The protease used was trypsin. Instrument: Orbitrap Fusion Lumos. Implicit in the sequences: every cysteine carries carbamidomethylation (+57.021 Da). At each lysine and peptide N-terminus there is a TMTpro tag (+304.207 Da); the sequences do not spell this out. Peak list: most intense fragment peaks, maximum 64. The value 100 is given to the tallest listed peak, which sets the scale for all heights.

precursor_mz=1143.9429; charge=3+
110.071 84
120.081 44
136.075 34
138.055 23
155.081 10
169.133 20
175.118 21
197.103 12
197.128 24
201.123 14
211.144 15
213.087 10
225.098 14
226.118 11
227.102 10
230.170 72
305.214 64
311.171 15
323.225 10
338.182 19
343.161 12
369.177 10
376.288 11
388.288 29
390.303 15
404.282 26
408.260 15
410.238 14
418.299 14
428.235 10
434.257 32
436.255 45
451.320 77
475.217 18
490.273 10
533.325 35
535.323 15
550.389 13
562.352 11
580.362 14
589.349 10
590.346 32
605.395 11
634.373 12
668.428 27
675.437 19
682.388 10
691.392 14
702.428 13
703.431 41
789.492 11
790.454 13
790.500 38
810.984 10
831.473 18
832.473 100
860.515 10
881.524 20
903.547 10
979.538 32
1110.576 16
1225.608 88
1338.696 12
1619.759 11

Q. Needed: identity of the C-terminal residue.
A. K, lysine.

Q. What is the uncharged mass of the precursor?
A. First m/z − 1.00728, then × 3: 3428.807 Da.

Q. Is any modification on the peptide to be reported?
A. No, none to report.

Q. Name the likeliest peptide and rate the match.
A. EVGIEFMDLYSHLVPVYDVEPLEK - 0.99

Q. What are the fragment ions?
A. 451.32: y1; 580.36: y2; 790.50: y4; 434.26: b1; 533.33: b2; 590.35: b3; 703.43: b4; 832.47: b5; 979.54: b6; 1110.58: b7; 1225.61: b8; 1338.70: b9; 675.44: y3-H2O; 562.35: a3; 169.13: int. VP-CO; 197.10: int. SH-CO; 197.13: int. VP; 211.14: int. PL; 225.10: int. SH; 227.10: int. EP; 338.18: int. SHL; 475.22: int. PVYD; 110.07: immonium H; 120.08: immonium F; 136.08: immonium Y; 305.21: tag ion

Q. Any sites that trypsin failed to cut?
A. No.

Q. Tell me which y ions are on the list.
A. y1, y2 and y4.

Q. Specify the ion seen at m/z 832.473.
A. m/z 832.473 is b5: the first 5 residues (EVGIE), charge 1+.